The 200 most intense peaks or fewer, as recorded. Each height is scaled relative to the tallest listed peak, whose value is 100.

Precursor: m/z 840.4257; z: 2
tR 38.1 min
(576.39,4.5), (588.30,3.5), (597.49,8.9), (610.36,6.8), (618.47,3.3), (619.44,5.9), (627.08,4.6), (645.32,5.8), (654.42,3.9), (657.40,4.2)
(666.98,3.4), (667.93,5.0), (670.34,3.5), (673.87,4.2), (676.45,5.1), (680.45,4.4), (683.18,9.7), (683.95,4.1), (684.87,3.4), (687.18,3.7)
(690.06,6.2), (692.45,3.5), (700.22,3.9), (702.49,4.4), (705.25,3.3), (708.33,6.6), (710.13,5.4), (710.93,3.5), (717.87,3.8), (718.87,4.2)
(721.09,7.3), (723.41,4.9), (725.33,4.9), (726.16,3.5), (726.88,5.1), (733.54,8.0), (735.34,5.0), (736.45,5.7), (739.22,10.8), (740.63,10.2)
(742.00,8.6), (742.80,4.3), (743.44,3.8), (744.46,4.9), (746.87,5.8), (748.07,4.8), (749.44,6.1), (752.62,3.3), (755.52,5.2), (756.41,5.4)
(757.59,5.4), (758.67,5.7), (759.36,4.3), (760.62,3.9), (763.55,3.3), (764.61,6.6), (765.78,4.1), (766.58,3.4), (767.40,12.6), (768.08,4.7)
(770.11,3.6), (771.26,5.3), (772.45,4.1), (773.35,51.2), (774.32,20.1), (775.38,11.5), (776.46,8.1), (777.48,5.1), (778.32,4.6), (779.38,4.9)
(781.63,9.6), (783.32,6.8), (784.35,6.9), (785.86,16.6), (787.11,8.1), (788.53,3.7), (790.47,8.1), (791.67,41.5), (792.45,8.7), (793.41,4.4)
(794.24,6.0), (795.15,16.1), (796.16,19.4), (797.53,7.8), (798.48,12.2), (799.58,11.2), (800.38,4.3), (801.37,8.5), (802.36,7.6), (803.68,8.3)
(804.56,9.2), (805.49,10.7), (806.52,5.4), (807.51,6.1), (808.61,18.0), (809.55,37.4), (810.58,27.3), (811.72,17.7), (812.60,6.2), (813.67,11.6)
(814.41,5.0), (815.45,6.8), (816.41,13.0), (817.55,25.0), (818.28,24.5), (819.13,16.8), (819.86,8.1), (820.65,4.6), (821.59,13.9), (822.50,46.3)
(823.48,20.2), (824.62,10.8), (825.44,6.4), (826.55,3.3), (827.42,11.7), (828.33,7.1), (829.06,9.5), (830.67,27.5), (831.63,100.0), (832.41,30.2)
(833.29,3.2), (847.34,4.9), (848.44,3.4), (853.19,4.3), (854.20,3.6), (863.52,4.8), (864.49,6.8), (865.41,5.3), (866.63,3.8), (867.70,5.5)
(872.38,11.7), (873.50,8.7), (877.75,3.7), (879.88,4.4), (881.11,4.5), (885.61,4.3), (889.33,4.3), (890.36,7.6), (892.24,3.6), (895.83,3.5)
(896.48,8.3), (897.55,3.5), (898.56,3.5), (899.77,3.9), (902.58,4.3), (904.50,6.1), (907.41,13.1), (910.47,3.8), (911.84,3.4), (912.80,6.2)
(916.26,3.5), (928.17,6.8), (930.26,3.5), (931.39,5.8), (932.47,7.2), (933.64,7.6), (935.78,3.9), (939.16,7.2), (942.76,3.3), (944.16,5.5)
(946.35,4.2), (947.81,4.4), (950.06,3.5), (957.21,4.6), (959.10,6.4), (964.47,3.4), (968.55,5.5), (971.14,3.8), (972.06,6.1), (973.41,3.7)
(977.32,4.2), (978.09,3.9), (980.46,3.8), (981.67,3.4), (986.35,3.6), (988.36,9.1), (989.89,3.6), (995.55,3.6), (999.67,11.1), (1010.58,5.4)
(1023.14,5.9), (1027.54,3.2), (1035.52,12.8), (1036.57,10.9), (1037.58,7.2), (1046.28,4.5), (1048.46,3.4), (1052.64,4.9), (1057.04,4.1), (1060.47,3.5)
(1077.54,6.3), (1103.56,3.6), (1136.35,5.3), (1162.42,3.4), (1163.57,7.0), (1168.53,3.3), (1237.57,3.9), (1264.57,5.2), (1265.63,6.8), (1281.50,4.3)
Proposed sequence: QADTTQYVPMLERK
Conf.: 99%
Mods: none
Theoretical neutral mass: 1678.8349 Da
Precursor mass error: +1.2 ppm
Bond coverage: 4 of 13
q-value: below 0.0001
Protein: Platelet-derived growth factor receptor alpha (Pdgfra, P26618)
Location: 736-749
Organism: Mus musculus
Order taken from the database: Q1-T5, P9-K14
Ion assignments:
773.35	y6
774.32	y6 iso1
831.63	p-H2O²⁺
872.38	y7
907.41	b8
1035.52	y8
1163.57	y9

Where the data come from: In terms of species, the sample is from Mus musculus. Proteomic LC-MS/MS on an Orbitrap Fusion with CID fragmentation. Experimental condition: material: pulmonary artery smooth muscle cells; treatment: hypoxia. Digestion: trypsin. Analysis was carried out on Orbitrap Fusion ETD. MS2 resolution: low (0.5 m/z tolerance).